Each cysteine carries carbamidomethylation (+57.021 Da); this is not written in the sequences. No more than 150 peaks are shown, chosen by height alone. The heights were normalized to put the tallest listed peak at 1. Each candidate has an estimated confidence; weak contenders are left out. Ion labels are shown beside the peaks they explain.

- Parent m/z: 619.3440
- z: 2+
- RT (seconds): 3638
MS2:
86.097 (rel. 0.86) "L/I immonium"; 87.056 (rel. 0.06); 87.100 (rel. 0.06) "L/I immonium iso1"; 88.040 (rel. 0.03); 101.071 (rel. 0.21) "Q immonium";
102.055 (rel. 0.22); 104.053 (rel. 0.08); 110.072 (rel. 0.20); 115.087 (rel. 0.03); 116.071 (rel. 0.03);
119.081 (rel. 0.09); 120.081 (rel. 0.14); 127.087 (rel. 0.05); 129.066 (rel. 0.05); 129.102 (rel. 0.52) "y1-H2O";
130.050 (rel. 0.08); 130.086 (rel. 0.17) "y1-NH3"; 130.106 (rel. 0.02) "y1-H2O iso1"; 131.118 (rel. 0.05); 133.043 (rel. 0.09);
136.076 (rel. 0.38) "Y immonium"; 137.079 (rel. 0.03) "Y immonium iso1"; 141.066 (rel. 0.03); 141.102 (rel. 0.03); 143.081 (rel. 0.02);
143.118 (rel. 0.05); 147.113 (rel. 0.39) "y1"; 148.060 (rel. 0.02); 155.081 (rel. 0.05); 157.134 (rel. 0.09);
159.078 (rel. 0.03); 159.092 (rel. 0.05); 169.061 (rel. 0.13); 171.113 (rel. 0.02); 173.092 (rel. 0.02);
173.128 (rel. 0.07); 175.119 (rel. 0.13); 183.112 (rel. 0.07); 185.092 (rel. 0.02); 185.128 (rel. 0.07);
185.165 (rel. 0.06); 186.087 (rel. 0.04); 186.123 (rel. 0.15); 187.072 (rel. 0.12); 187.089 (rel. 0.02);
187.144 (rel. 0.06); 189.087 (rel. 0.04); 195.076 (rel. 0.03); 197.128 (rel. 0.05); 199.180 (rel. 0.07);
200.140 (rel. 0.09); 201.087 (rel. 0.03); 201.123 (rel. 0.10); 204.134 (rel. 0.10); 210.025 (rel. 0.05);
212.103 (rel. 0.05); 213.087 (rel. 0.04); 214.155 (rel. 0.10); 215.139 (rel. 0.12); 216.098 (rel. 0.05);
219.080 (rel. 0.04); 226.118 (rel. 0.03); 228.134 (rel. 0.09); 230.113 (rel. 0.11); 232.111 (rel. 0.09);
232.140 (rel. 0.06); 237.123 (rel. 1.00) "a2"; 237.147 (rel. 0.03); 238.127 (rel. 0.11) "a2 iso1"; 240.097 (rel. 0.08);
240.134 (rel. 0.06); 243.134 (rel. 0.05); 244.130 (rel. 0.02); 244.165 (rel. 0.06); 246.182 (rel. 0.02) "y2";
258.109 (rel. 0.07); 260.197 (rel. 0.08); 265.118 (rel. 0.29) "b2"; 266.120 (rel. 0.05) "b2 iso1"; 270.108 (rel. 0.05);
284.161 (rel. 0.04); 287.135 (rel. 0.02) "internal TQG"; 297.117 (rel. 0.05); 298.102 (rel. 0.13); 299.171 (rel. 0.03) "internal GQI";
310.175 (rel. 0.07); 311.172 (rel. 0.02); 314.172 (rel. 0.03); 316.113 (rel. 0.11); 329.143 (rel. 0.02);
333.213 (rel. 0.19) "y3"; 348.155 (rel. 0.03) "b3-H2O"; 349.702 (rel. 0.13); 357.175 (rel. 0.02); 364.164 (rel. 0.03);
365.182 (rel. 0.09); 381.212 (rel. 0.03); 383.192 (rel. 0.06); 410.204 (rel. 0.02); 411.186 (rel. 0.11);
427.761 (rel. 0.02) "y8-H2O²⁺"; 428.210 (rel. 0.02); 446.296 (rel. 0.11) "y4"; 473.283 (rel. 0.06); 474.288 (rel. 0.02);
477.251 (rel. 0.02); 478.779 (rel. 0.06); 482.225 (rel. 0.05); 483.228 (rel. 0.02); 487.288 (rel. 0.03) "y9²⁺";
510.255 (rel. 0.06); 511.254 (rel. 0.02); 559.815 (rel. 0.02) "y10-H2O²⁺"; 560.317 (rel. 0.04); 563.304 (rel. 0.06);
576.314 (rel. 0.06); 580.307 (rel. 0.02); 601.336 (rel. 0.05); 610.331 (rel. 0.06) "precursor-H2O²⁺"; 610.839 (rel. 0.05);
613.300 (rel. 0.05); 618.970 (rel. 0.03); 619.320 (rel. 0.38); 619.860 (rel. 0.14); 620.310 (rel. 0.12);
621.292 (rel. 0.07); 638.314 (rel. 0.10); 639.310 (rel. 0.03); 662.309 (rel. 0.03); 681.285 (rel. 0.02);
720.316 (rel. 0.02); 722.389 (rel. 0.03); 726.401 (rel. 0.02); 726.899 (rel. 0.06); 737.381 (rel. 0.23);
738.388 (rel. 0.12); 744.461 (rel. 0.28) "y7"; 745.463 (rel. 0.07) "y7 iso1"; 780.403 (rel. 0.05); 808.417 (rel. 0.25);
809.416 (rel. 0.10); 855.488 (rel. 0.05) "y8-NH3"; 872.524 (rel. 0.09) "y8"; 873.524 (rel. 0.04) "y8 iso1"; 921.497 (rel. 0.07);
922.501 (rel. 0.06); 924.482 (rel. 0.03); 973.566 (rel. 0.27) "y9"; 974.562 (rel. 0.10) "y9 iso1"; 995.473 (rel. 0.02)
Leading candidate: TYTQGQIISVK - 0.99
Elemental formula: C55H92N14O18
Precursor error: +1.7 ppm
Backbone bonds with an ion: 7 of 10
Source protein: Chitin-binding type-4 domain-containing protein (NEMVEDRAFT_v1g216683, A7SSA4)
Residues: 94-104
Precursor neutral mass: 1236.673 Da
Peptide ends: one end was not made by the enzyme
Stretches of unproven order: T1-Y2, G5-I7

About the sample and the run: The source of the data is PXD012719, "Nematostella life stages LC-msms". Organism of origin: Nematostella vectensis. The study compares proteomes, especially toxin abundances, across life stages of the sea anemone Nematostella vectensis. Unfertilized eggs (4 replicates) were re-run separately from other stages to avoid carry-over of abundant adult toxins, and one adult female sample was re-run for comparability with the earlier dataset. The sample was digested using trypsin. Peptides were fragmented with HCD and the spectra were recorded on Q Exactive.